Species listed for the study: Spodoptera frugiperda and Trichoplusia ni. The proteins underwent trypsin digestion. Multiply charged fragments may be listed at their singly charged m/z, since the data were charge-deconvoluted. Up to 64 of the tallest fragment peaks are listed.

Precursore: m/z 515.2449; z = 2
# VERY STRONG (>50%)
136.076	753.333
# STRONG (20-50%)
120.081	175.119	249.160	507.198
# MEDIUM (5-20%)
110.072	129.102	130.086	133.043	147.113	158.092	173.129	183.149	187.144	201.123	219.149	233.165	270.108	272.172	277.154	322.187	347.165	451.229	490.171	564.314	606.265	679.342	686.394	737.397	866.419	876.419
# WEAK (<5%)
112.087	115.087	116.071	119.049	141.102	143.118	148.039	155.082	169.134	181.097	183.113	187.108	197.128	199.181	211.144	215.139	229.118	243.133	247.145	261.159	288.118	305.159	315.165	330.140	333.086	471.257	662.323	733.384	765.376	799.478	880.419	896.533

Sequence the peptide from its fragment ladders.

With m/z 515.2449 and charge 2+, the precursor has a neutral mass of 1028.475 Da.

y fragments, read from the C-terminus, starting with one water and one proton (19.018):
y1 175.119: +156.101 = R
y3 347.165: +172.046 = a mass that would fit D + G
y4 507.198: +160.033 = C(+57.02)
y5 606.265: +99.067 = V
y6 753.333: +147.068 = F
y7 866.419: +113.086 = L/I
Going from the last y ion to the whole peptide (MH+): 163.06 = Y

What the steps support is YLFVC(cam)<gap 172.046>R; they leave the rest open. L = Leu or Ile.

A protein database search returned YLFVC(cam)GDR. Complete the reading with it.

GD accounts for the 172.046 gap (calc. 172.048).
Calculated mass 1028.475 Da; observed 1028.475 Da.

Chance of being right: 0.99
Ion assignments:
  136.076 immonium Y
  753.333 y6
  249.160 a2
  120.081 immonium F
  175.119 y1
  507.198 y4
  606.265 y5
  277.154 b2
  219.149 internal-FV-CO
  158.092 y1-NH3
  490.171 y4-NH3
  233.165 internal-LF-CO
  866.419 y7
  347.165 y3
  133.043 immonium C(cam)
  333.086 internal-C(cam)GD
  261.159 internal-LF
  247.145 internal-FV
  112.087 immonium R-NH3
  330.140 y3-NH3